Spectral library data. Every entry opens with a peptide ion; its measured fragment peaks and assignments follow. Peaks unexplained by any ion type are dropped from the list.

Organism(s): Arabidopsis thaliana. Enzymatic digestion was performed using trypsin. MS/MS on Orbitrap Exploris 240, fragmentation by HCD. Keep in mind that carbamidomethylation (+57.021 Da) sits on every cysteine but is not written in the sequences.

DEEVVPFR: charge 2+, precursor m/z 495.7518
-----
112.087 / 2% imm. R-NH3
120.081 / 100% imm. F
121.086 / 8% imm. F M+1
158.093 / 3% y(1)-NH3
169.134 / 4% internal-VP-CO
175.119 / 28% y(1)
197.128 / 5% internal-VP
201.124 / 12% internal-EV-CO
211.109 / 2% internal-EV-H2O
217.082 / 63% a(2)
229.119 / 5% internal-EV
245.077 / 52% b(2)
356.109 / 4% b(3)-H2O
374.120 / 31% b(3)
402.214 / 12% y(3)-NH3
419.241 / 53% y(3)
518.309 / 43% y(4)
617.379 / 44% y(5)
728.404 / 7% y(6)-H2O
729.396 / 2% y(6)-NH3
746.422 / 46% y(6)
-----
Match probability: 99%

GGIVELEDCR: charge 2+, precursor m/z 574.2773
-----
158.094 / 11% y(1)-NH3
175.120 / 40% y(1)
200.140 / 28% a(3)
228.135 / 61% b(3)
318.127 / 7% y(2)-NH3
335.151 / 67% y(2)
450.174 / 14% y(3)
579.221 / 28% y(4)
692.303 / 71% y(5)
803.335 / 16% y(6)-H2O
821.350 / 100% y(6)
920.414 / 67% y(7)
-----
Match probability: 99%

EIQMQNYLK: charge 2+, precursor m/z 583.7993
-----
129.103 / 30% y(1)-H2O
130.087 / 27% y(1)-NH3
136.076 / 53% imm. Y
147.113 / 48% y(1)
215.140 / 100% a(2)
225.124 / 23% b(2)-H2O
243.137 / 5% b(2)
260.198 / 21% y(2)
353.183 / 34% b(3)-H2O
371.196 / 4% b(3)
374.150 / 4% internal-MQN
391.199 / 4% internal-NYL
423.264 / 9% y(3)
454.231 / 22% y(7)-NH3^2
520.271 / 6% y(4)-NH3
537.303 / 12% y(4)
665.374 / 11% y(5)
779.375 / 3% y(6)-NH3
796.404 / 19% y(6)
907.443 / 15% y(7)-NH3
924.470 / 8% y(7)
-----
Match probability: 99%

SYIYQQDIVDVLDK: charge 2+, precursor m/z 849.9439
-----
129.103 / 98% y(1)-H2O
130.087 / 20% y(1)-NH3
136.076 / 88% imm. Y
147.113 / 38% y(1)
223.109 / 100% a(2)
251.103 / 97% b(2)
262.144 / 20% y(2)
364.194 / 33% b(3)
375.227 / 14% y(3)
474.299 / 18% y(4)
577.818 / 10% y(10)-H2O^2
589.323 / 29% y(5)
688.388 / 15% y(6)
801.471 / 11% y(7)
916.513 / 22% y(8)
1027.556 / 19% y(9)-NH3
1044.560 / 30% y(9)
1155.615 / 21% y(10)-NH3
1172.634 / 23% y(10)
1335.684 / 33% y(11)
-----
Match probability: 99%

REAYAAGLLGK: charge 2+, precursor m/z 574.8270
-----
129.103 / 100% y(1)-H2O
130.087 / 39% y(1)-NH3
136.076 / 35% imm. Y
147.113 / 62% y(1)
186.124 / 14% y(2)-H2O
187.109 / 5% y(2)-NH3
200.104 / 10% internal-AAG
204.135 / 58% y(2)
244.167 / 6% y(5)^2
286.152 / 5% b(2)
317.219 / 16% y(3)
360.181 / 8% b(7)^2
566.320 / 8% parent-NH3^2
662.338 / 8% b(6)
719.352 / 30% b(7)
804.436 / 18% a(8)
832.436 / 44% b(8)
917.530 / 22% a(9)
945.516 / 32% b(9)
974.540 / 6% y(10)-H2O
1002.537 / 18% b(10)
-----
Match probability: 99%